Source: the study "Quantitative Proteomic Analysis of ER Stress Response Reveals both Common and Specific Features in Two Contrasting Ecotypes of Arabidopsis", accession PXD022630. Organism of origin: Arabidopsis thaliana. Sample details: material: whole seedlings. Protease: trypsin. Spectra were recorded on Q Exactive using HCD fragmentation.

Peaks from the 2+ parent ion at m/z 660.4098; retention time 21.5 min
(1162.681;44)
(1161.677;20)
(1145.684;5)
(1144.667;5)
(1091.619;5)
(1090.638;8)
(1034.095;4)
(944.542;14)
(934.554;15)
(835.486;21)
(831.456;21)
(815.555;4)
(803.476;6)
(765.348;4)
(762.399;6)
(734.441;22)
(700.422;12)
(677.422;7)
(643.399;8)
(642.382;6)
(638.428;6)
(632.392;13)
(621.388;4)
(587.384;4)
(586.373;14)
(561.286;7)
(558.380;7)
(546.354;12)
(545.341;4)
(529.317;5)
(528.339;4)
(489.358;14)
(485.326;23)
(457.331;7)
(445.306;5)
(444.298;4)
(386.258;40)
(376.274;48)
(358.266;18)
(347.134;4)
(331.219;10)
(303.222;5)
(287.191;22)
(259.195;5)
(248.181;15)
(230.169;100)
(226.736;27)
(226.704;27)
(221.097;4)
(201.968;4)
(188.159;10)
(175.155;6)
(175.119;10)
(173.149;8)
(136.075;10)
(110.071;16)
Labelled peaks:
m/z 230.169: cleaved tag
m/z 259.195: a1
m/z 287.191: b1
m/z 347.134: TGGM internal
m/z 358.266: a2
m/z 376.274: y1
m/z 386.258: b2
m/z 457.331: a3
m/z 485.326: b3
m/z 489.358: y2
m/z 558.380: a4
m/z 586.373: b4
m/z 587.384: b4 13C
m/z 643.399: b5
m/z 677.422: y4
m/z 700.422: b6
m/z 734.441: y5
m/z 831.456: b7
m/z 835.486: y6
m/z 934.554: y7
m/z 944.542: b8
Top candidate: [+229.1629]-GVVTGGMIK[+229.1629]
Reliability: fairly high
PTMs: a TMT 6/10/11-plex tag on the N-terminus and a TMT 6/10/11-plex tag on K9; Formula: C53[13C]8H108N12[15N]2O15S; Monoisotopic mass: 1318.8048 Da; Precursor error: +0.2 ppm; Matched intensity: 56%; Backbone bonds with an ion: 8 of 8; Precursor neutral mass: 1318.805 Da